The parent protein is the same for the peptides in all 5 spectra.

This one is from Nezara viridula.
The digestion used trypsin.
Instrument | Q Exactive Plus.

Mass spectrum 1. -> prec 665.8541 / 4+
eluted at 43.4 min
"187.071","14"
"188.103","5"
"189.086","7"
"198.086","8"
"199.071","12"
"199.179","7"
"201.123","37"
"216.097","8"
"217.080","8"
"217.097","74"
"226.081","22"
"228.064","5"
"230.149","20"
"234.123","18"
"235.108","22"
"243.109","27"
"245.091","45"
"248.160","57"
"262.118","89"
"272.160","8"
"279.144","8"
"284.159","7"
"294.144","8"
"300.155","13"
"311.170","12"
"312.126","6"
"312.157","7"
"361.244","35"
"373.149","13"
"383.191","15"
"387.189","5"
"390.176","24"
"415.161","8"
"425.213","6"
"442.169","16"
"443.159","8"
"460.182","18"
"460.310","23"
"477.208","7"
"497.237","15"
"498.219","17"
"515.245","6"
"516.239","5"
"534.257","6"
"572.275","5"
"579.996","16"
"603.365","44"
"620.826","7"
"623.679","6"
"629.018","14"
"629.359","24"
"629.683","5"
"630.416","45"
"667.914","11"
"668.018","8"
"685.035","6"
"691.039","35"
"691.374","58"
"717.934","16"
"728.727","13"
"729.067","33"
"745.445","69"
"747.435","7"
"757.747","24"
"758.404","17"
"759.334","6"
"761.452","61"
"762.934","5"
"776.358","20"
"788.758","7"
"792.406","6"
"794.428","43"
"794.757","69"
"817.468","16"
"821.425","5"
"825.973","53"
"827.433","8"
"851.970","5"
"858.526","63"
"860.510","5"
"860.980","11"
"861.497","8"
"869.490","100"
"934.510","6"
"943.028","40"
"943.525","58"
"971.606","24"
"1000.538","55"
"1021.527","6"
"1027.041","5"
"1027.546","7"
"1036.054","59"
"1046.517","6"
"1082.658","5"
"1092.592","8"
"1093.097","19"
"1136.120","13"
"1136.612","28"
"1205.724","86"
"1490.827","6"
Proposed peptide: FNQSLADFSESTKPHLIDGIVLTK
ID confidence: very strong, 99%
Peak identities:
m/z 869.490: y16^2+
m/z 262.118: b2
m/z 1205.724: y11
m/z 217.097: int(FS-H2O)
m/z 745.445: y7
m/z 858.526: y8
m/z 761.452: y14^2+
m/z 1036.054: y19^2+
m/z 943.525: y17^2+ isotope
m/z 691.374: y19^3+ isotope
m/z 248.160: y2
m/z 1000.538: y18^2+
m/z 825.973: y15^2+
m/z 630.416: y6
m/z 245.091: b2-NH3
m/z 603.365: y11^2+
m/z 943.028: y17^2+
m/z 201.123: int(SL)
m/z 361.244: y3
m/z 691.039: y19^3+
m/z 729.067: y20^3+ isotope
m/z 1136.612: y21^2+ isotope
m/z 243.109: int(NQ)
m/z 971.606: y9
m/z 757.747: y21^3+
m/z 390.176: b3
m/z 460.310: y4
m/z 235.108: int(FS)
m/z 230.149: y2-H2O
m/z 776.358: b7
m/z 1093.097: y20^2+ isotope
m/z 234.123: a2
m/z 460.182: b4-NH3
m/z 579.996: y16^3+
m/z 817.468: y15-NH3^2+
m/z 717.934: y13^2+
m/z 187.071: int(AD)
m/z 629.018: y17^3+
m/z 728.727: y20^3+
m/z 300.155: int(LAD)
m/z 1136.120: y21^2+
m/z 373.149: b3-NH3
m/z 199.071: int(SE-H2O)
m/z 860.980: y16-NH3^2+
m/z 217.080: int(SE)
m/z 216.097: int(QS)
m/z 272.160: int(SLA)
m/z 1092.592: y20^2+
m/z 198.086: int(QS-H2O)
m/z 1027.546: y19-NH3^2+
m/z 477.208: b4
m/z 189.086: int(ST)
m/z 934.510: y17-NH3^2+
m/z 759.334: b7-NH3
m/z 188.103: int(QS-CO)
m/z 572.275: b5-H2O
m/z 387.189: int(SLAD)
m/z 1027.041: y19-H2O^2+

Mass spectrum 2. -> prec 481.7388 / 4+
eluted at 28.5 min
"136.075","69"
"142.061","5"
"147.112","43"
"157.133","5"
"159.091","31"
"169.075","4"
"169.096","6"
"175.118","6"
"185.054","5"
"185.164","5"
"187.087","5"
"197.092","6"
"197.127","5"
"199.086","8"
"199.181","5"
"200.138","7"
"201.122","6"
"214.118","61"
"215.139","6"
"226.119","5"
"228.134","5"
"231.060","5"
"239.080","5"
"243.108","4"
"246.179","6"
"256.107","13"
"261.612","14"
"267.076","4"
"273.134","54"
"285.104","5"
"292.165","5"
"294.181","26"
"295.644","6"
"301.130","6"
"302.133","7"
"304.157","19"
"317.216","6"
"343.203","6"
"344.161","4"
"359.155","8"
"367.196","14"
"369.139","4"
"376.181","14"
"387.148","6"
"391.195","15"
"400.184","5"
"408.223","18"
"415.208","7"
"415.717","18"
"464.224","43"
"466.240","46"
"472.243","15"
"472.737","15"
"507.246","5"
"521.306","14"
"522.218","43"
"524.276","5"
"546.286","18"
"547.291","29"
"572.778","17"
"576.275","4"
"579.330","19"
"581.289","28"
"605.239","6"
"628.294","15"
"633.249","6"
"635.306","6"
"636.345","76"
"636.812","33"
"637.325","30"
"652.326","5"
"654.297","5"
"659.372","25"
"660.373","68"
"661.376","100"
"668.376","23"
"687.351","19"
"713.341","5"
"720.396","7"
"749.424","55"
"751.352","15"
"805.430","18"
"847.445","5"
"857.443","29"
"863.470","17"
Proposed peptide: YKDDLQNNQHFINFK
ID confidence: very strong, 99%
Peak identities:
m/z 136.075: imm Y
m/z 147.112: y1
m/z 522.218: b4
m/z 636.812: y10-NH3^2+
m/z 581.289: y9^2+
m/z 294.181: y2
m/z 668.376: y5
m/z 408.223: y3
m/z 805.430: y6
m/z 572.778: y9-NH3^2+
m/z 472.243: int(KDDL)
m/z 391.195: y3-NH3
m/z 261.612: b4^2+
m/z 521.306: y4
m/z 359.155: int(KDD)
m/z 635.306: b5
m/z 292.165: b2
m/z 524.276: y8^2+

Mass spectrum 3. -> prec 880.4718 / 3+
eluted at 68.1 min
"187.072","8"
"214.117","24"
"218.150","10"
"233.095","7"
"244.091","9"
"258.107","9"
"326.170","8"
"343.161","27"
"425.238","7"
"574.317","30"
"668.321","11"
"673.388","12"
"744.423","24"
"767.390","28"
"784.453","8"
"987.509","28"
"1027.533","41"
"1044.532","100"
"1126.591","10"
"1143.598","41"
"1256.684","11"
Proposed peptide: VNEPDLVLFVGEALVGNEAVDQLAK
ID confidence: very strong, 99%
Peak identities:
m/z 1044.532: y10
m/z 1143.598: y11
m/z 1027.533: b9
m/z 574.317: y5
m/z 987.509: y9
m/z 767.390: b7
m/z 343.161: b3
m/z 214.117: b2
m/z 744.423: y7
m/z 673.388: y6
m/z 668.321: b6
m/z 1256.684: y12
m/z 218.150: y2
m/z 258.107: int(GEA)
m/z 244.091: int(NE)
m/z 326.170: int(PDL)
m/z 187.072: int(GE)
m/z 425.238: int(PDLV)

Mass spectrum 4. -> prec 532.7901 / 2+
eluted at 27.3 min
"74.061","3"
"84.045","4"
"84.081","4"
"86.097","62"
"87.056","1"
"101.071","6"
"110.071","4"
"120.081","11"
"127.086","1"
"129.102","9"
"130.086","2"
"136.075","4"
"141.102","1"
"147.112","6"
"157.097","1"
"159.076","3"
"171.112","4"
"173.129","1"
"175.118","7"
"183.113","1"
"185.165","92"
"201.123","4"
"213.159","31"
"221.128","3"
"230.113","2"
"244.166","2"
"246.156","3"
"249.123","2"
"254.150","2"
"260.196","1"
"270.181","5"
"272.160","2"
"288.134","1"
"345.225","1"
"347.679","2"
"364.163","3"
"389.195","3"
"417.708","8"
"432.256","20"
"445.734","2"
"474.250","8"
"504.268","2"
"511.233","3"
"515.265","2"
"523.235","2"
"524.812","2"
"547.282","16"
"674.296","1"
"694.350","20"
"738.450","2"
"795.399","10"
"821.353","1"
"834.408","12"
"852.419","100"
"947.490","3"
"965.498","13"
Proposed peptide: VLGTFDSVAR
ID confidence: very strong, 99%
Peak identities:
m/z 852.419: y8
m/z 185.165: a2
m/z 86.097: imm L/I
m/z 213.159: b2
m/z 694.350: y6
m/z 432.256: y4
m/z 547.282: y5
m/z 965.498: y9
m/z 834.408: y8-H2O
m/z 120.081: imm F
m/z 795.399: y7
m/z 417.708: y8-H2O^2+
m/z 474.250: y9-H2O^2+
m/z 175.118: y1
m/z 270.181: b3
m/z 171.112: int(LG)
m/z 389.195: y7-H2O^2+
m/z 159.076: int(GT)
m/z 947.490: y9-H2O
m/z 221.128: int(TF-CO)
m/z 74.061: imm T
m/z 246.156: y2
m/z 272.160: int(LGT)
m/z 254.150: int(LGT-H2O)
m/z 347.679: y6^2+
m/z 249.123: int(TF)
m/z 345.225: y3

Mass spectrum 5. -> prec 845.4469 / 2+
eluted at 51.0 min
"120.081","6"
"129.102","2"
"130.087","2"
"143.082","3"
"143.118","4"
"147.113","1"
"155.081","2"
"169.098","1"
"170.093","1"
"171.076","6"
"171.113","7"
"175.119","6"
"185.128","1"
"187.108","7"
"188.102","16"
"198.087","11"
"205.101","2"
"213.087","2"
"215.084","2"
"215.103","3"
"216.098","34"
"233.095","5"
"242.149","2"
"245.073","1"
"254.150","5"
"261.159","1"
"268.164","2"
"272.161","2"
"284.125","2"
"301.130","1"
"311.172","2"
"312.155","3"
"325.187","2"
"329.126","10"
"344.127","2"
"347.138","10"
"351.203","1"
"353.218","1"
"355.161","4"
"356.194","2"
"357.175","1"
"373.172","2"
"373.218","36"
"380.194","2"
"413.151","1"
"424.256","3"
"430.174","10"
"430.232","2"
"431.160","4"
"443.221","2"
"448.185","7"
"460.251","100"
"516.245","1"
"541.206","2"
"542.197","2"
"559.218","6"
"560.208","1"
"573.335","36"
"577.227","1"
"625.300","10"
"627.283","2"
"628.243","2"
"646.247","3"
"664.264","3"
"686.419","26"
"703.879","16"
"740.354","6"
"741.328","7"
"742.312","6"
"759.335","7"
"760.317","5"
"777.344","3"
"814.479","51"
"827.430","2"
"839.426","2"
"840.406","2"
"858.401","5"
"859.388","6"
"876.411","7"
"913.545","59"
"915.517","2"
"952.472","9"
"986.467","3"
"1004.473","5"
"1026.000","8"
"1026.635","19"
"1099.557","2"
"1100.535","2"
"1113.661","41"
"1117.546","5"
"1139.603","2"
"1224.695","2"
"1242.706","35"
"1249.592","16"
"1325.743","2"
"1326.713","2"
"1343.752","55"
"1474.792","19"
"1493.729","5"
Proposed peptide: NTMTESLVQILSPTR
ID confidence: very strong, 99%
Peak identities:
m/z 460.251: y4
m/z 913.545: y8
m/z 1343.752: y12
m/z 814.479: y7
m/z 1113.661: y10
m/z 573.335: y5
m/z 373.218: y3
m/z 1242.706: y11
m/z 216.098: b2
m/z 686.419: y6
m/z 1026.635: y9
m/z 1474.792: y13
m/z 188.102: a2
m/z 198.087: b2-H2O
m/z 430.174: b4-H2O
m/z 329.126: b3-H2O
m/z 347.138: b3
m/z 448.185: b4
m/z 876.411: b8
m/z 759.335: b7-H2O
m/z 859.388: b8-NH3
m/z 175.119: y1
m/z 559.218: b5-H2O
m/z 1004.473: b9
m/z 233.095: int(TM)
m/z 760.317: b7-NH3
m/z 858.401: b8-H2O
m/z 1117.546: b10
m/z 431.160: b4-NH3
m/z 986.467: b9-H2O
m/z 646.247: b6-H2O
m/z 777.344: b7
m/z 664.264: b6
m/z 205.101: int(TM-CO)
m/z 215.084: int(TM-H2O)
m/z 356.194: y3-NH3
m/z 242.149: int(QI)
m/z 1326.713: y12-NH3
m/z 443.221: y4-NH3
m/z 1100.535: b10-NH3
m/z 1224.695: y11-H2O
m/z 1325.743: y12-H2O
m/z 577.227: b5

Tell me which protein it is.
SRP54-type proteins GTP-binding domain-containing protein (NEZAVI_LOCUS11677, A0A9P0HJP5).

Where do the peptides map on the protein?
YKDDLQNNQHFINFK (94-108), VLGTFDSVAR (356-365), NTMTESLVQILSPTR (369-383), VNEPDLVLFVGEALVGNEAVDQLAK (521-545), FNQSLADFSESTKPHLIDGIVLTK (546-569).

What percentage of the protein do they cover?
89 of 617 residues covered (14%).